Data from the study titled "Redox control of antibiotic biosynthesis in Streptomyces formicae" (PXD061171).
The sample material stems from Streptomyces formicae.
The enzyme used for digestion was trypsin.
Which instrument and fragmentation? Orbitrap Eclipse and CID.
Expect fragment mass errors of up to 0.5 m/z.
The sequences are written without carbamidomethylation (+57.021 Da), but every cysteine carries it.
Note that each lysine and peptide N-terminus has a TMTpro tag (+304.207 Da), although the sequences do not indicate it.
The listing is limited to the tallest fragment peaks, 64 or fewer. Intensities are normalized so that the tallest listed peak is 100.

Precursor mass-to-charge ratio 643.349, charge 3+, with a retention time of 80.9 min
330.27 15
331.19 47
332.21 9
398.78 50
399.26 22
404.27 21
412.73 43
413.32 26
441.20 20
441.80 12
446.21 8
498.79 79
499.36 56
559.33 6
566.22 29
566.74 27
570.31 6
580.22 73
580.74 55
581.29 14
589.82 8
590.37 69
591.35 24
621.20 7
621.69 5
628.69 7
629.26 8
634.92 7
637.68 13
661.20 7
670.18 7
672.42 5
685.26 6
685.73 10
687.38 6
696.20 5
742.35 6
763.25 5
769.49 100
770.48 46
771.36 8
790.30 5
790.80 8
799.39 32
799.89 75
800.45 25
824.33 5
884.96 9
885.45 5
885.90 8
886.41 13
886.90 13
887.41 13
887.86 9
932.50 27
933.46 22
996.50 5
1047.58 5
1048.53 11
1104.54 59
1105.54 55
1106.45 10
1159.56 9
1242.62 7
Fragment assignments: 331.19 -> y3, 404.27 -> b1, 412.73 -> b4(2+), 441.20 -> b5(2+) or y12-H2O(3+), 446.21 -> y4, 498.79 -> b6(2+), 559.33 -> y5, 580.22 -> b7(2+), 590.37 -> b2, 591.35 -> b2 M+1, 621.20 -> y11(2+), 637.68 -> precursor-H2O(3+), 672.42 -> y6, 685.73 -> b9(2+), 687.38 -> b3, 742.35 -> b10(2+), 769.49 -> y7, 770.48 -> y7 M+1, 799.89 -> b11(2+), 824.33 -> b4, 932.50 -> y8, 996.50 -> b6, 1047.58 -> y9, 1104.54 -> y10, 1159.56 -> b7
Leading candidate: VWPHGDYPLIDVGR (confidence 0.99)
Modified residues: only the fixed ones; Formula: C84[13C]7H135N21[15N]2O23; Intensity explained: 55%; Bonds covered: 11 of 13; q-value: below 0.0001; Observed mass: 1927.025 Da